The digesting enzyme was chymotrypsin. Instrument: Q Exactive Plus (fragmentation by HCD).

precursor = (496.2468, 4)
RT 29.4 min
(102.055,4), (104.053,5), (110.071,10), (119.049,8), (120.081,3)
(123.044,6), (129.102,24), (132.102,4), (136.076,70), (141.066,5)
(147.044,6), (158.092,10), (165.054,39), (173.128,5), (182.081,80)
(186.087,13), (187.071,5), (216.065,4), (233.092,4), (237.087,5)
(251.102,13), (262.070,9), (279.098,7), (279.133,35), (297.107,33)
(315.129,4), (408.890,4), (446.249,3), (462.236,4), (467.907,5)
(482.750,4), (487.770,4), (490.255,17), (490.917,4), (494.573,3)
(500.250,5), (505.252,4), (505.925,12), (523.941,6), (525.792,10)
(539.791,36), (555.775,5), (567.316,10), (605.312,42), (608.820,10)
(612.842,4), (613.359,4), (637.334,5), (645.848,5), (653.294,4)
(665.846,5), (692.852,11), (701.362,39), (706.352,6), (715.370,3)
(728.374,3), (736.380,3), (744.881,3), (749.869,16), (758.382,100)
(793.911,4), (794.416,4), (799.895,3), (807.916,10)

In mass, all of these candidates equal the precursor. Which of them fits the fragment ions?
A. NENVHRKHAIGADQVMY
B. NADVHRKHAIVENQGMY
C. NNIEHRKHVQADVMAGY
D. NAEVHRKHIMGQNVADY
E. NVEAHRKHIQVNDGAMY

It is D, NAEVHRKHIMGQNVADY. b and y ions matched in the spectrum: 1 for A, 2 for B, 1 for C, 11 for D and 2 for E.

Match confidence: almost certain, 99%
What each peak is: Imm-E (102.055), Imm-M (104.053), Imm-H (110.071), Imm-Y (136.076), a2 (158.092), y1 (182.081), b2 (186.087), int AD (187.071), y2-H2O (279.098), y2 (297.107), b3 (315.129), b12 3+ (467.907), b13 3+ (505.925), b10 2+ (608.820), b11 2+ (637.334), b12-NH3 2+ (692.852), b12 2+ (701.362), b13-NH3 2+ (749.869), b13 2+ (758.382), b14 2+ (807.916)